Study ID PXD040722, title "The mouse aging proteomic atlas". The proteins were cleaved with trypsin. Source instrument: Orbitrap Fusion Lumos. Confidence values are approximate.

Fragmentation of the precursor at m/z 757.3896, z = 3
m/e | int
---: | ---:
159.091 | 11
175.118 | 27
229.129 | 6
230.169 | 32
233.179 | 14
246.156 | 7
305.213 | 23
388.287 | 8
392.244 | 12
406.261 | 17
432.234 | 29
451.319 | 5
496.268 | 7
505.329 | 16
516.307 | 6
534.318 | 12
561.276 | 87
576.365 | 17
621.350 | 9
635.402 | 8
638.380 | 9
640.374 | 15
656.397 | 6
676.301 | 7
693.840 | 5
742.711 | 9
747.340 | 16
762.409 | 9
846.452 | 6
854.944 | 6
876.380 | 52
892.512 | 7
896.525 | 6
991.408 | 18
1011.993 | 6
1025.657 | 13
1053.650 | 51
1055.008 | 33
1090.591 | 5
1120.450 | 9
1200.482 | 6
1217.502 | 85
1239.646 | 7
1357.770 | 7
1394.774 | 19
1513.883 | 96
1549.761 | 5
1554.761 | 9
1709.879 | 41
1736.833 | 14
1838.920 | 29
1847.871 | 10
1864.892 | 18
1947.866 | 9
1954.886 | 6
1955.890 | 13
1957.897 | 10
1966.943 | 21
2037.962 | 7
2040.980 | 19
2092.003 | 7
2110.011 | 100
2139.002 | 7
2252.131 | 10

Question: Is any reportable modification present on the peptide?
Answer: Yes. Modification entry: a TMTpro tag on the N-terminus and a TMTpro tag on K4.

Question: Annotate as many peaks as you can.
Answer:
immonium W	159.091
y1+	175.118
y2-NH3+	229.129
y2+	246.156
whole tag	305.213
b1+	406.261
y3+	432.234
b2-H2O+	516.307
b2+	534.318
y4+	561.276
b3+	621.350
b6++	640.374
y5+	676.301
y6+	747.340
b8++	762.409
y7+	876.380
y8+	991.408
a4+	1025.657
b4+	1053.650
y9+	1120.450
y10-NH3+	1200.482
y10+	1217.502
b7+	1394.774
b10+	1709.879
y12+	1736.833
b11+	1838.920
y13-NH3+	1847.871
y13+	1864.892

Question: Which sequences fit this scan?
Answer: (+304.21)-TQSK(+304.21)PEDEADEWAR, near certain

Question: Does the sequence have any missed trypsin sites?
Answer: Zero missed sites.